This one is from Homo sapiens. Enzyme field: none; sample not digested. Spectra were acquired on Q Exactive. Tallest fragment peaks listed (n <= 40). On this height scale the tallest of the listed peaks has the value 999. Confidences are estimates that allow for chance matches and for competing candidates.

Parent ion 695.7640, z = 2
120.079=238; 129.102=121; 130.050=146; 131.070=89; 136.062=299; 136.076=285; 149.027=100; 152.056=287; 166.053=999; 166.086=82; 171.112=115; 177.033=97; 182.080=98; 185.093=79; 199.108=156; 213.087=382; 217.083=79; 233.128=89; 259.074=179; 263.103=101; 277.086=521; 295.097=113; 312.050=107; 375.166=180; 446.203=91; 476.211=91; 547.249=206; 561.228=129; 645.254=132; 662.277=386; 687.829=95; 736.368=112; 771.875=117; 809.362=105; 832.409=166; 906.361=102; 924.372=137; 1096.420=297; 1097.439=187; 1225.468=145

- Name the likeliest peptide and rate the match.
  1) TPYNADFDGDEM(+15.99) [98%]

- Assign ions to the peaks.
  120.079 (imm. F), 136.076 (imm. Y), 166.053 (y1), 171.112 (a2), 199.108 (b2), 263.103 (DF internal), 277.086 (y2-H2O), 295.097 (y2), 375.166 (PYN internal), 446.203 (PYNA internal), 476.211 (b4), 547.249 (b5), 561.228 (PYNAD internal), 645.254 (b6-NH3), 662.277 (b6), 906.361 (b8-H2O), 924.372 (b8), 1096.420 (b10), 1225.468 (b11)

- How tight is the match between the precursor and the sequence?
  Compared with the calculated m/z (695.7588), the error amounts to +7.5 ppm.

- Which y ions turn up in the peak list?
  y1 and y2.

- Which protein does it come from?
  DNA-directed RNA polymerase II subunit RPB1 (POLR2A, P24928), residues 490 to 501; number of other genes with the same peptide: 1.